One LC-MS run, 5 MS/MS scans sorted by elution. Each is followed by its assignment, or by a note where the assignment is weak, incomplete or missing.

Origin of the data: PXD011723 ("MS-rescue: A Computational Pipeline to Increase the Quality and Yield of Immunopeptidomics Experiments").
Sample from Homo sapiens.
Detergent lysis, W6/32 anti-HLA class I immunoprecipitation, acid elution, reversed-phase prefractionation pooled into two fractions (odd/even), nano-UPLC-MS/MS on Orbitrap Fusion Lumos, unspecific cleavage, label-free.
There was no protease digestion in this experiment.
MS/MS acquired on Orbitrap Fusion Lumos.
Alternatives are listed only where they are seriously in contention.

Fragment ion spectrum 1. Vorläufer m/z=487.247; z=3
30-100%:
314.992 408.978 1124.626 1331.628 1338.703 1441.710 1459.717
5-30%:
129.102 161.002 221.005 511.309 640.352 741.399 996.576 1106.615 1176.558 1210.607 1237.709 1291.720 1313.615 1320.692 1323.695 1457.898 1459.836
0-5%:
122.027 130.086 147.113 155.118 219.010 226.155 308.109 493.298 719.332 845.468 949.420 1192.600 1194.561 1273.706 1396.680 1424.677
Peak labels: no ion series assigned
Proposed peptides: unassigned

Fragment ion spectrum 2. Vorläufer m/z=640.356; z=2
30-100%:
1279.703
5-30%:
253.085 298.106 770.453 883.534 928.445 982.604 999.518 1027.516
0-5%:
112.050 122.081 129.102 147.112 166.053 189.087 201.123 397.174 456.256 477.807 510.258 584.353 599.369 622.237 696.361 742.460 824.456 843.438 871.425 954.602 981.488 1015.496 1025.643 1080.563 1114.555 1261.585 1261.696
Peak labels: no ion series assigned
Proposed peptides: unknown

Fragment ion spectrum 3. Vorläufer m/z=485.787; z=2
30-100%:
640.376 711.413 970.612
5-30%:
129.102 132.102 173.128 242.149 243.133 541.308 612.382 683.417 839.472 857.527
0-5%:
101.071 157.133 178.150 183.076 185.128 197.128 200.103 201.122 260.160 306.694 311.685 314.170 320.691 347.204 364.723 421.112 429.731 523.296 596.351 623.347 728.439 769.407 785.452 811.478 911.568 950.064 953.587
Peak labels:
711.413 b7
640.376 b6
839.472 b8
683.417 a7
541.308 b5
612.382 a6
243.133 y2-NH3
242.149 y2-H2O
132.102 y1
101.071 imm. Q
200.103 int(AQ)
314.170 b3
811.478 a8
260.160 y2
157.133 a2
347.204 b7-H2O 2+
311.685 b6-H2O 2+
320.691 b6 2+
185.128 b2
623.347 b6-NH3
523.296 b5-H2O
Proposed peptides: {"ALEARVAQL": 0.90}

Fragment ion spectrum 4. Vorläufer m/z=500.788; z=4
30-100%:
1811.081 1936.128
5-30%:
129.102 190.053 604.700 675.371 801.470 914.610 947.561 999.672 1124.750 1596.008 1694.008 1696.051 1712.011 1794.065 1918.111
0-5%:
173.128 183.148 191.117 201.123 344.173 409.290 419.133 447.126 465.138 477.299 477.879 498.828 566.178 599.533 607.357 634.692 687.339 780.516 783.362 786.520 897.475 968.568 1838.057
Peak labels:
1811.081 y16
1696.051 y15
1794.065 y16-NH3
190.053 b1
1124.750 y10
914.610 y8
201.123 int(VT)
786.520 y7
173.128 int(VT-CO)
Proposed peptides: {"[+42.0106]-M[+15.9949]DTSRVQPIKLARVTKV": 0.90}

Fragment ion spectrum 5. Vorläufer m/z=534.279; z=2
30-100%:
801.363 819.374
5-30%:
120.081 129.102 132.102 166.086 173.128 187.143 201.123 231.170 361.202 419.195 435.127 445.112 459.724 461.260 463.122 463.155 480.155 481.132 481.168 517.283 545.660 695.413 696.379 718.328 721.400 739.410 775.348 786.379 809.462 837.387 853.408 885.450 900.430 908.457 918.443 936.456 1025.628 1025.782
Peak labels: no ion series assigned
Proposed peptides: no reliable match